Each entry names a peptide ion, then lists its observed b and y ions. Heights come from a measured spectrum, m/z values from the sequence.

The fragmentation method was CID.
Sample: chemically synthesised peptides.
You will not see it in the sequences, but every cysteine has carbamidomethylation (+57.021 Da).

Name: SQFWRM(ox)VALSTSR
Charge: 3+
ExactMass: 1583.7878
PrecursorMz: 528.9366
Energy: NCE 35
mzs: [175.119, 182.103, 216.098, 262.151, 282.161, 353.177, 363.166, 363.199, 367.214, 426.695, 450.231, 476.229, 511.747, 518.782, 549.246, 563.315, 568.289, 611.805, 611.822, 634.352, 662.329, 685.356, 705.347, 705.845, 733.420, 852.382, 880.456, 951.451, 1022.488, 1036.557, 1135.572]
intensities: [44, 1, 116, 53, 38, 15, 194, 194, 16, 56, 502, 317, 1000, 71, 26, 555, 507, 203, 203, 234, 154, 976, 30, 26, 58, 15, 4, 16, 47, 2, 3]
ion: ["y1", "y3^2", "b2", "y2", "y5^2", "b5^2", "b3", "y3", "y7^2", "b6^2", "y4", "b7^2", "b8^2", "y9^2", "b4", "y5", "b9^2", "b10^2", "y10^2", "y6", "b11^2", "y11^2", "b5", "b12^2", "y7", "b6", "y8", "b7", "b8", "y9", "b9"]

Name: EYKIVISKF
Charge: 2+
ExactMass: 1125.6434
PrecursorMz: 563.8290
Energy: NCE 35
mzs: [166.086, 293.113, 294.181, 297.186, 317.184, 381.213, 417.242, 417.776, 421.208, 481.289, 494.297, 499.308, 534.292, 593.366, 633.361, 706.450, 746.445, 833.477, 834.545, 961.572, 997.608]
intensities: [315, 43, 147, 8, 2, 529, 85, 235, 91, 450, 517, 1000, 218, 770, 139, 481, 186, 116, 241, 256, 21]
ion: ["y1", "b2", "y2", "y5^2", "b5^2", "y3", "b7^2", "y7^2", "b3", "b8^2", "y4", "y8^2", "b4", "y5", "b5", "y6", "b6", "b7", "y7", "b8", "y8"]

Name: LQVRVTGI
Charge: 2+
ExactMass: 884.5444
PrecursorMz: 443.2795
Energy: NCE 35
mzs: [132.102, 189.123, 242.150, 249.163, 273.174, 290.171, 298.698, 322.708, 341.218, 349.221, 377.732, 386.737, 389.239, 497.319, 545.341, 596.388, 644.409, 697.436, 754.457, 772.468]
intensities: [18, 113, 424, 1, 1, 69, 2, 1, 85, 43, 142, 52, 25, 50, 224, 141, 1000, 280, 104, 65]
ion: ["y1", "y2", "b2", "b4^2", "y5^2", "y3", "b5^2", "y6^2", "b3", "b6^2", "b7^2", "y7^2", "y4", "b4", "y5", "b5", "y6", "b6", "b7", "y7"]

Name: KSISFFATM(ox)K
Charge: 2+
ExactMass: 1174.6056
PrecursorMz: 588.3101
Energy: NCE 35
mzs: [216.134, 282.163, 294.148, 307.154, 329.218, 355.697, 380.689, 391.216, 395.196, 416.250, 424.205, 441.740, 466.233, 480.747, 515.257, 524.263, 563.319, 613.301, 710.387, 760.370, 781.424, 847.402, 882.472, 960.486, 1029.507, 1047.518]
intensities: [48, 18, 134, 17, 166, 72, 29, 9, 134, 135, 41, 62, 152, 20, 470, 285, 293, 285, 197, 247, 174, 611, 182, 252, 407, 1000]
ion: ["b2", "b5^2", "y2", "y5^2", "b3", "b6^2", "y6^2", "b7^2", "y3", "b4", "y7^2", "b8^2", "y4", "y8^2", "b9^2", "y9^2", "b5", "y5", "b6", "y6", "b7", "y7", "b8", "y8", "b9", "y9"]

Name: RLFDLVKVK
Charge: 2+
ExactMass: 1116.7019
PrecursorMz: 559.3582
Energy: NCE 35
mzs: [237.176, 246.181, 270.192, 323.190, 351.231, 372.724, 374.276, 417.261, 424.766, 436.771, 473.345, 481.308, 486.305, 532.288, 586.429, 645.372, 701.456, 744.440, 848.524, 872.535, 961.608, 971.604]
intensities: [1, 195, 9, 1, 2, 5, 96, 23, 60, 14, 35, 9, 1000, 744, 448, 118, 15, 770, 15, 760, 37, 211]
ion: ["y4^2", "y2", "b2", "b5^2", "y6^2", "b6^2", "y3", "b3", "y7^2", "b7^2", "y4", "y8^2", "b8^2", "b4", "y5", "b5", "y6", "b6", "y7", "b7", "y8", "b8"]

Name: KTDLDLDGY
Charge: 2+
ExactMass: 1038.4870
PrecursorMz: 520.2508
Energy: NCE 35
mzs: [182.081, 230.150, 239.103, 287.148, 345.177, 354.130, 401.203, 429.714, 458.261, 467.214, 573.288, 582.241, 686.372, 695.325, 801.399, 810.352, 858.420, 911.399]
intensities: [487, 78, 524, 4, 92, 330, 44, 146, 697, 272, 595, 413, 921, 56, 907, 107, 1000, 5]
ion: ["y1", "b2", "y2", "b5^2", "b3", "y3", "b7^2", "b8^2", "b4", "y4", "b5", "y5", "b6", "y6", "b7", "y7", "b8", "y8"]

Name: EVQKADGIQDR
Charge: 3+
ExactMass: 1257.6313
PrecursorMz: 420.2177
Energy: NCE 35
mzs: [175.119, 209.606, 229.118, 243.140, 266.148, 278.658, 290.146, 294.659, 336.172, 352.172, 357.177, 364.682, 387.691, 418.204, 451.738, 485.254, 485.272, 515.767, 531.289, 542.767, 556.309, 588.310, 671.336, 703.337, 728.357, 774.374, 841.441, 902.469]
intensities: [546, 194, 53, 41, 136, 33, 229, 182, 176, 479, 64, 41, 361, 48, 1000, 123, 123, 370, 213, 177, 82, 317, 14, 137, 18, 26, 9, 2]
ion: ["y1", "y3^2", "b2", "b4^2", "y4^2", "b5^2", "y2", "y5^2", "b6^2", "y6^2", "b3", "b7^2", "y7^2", "y3", "y8^2", "b9^2", "b4", "y9^2", "y4", "b10^2", "b5", "y5", "b6", "y6", "b7", "y7", "b8", "y8"]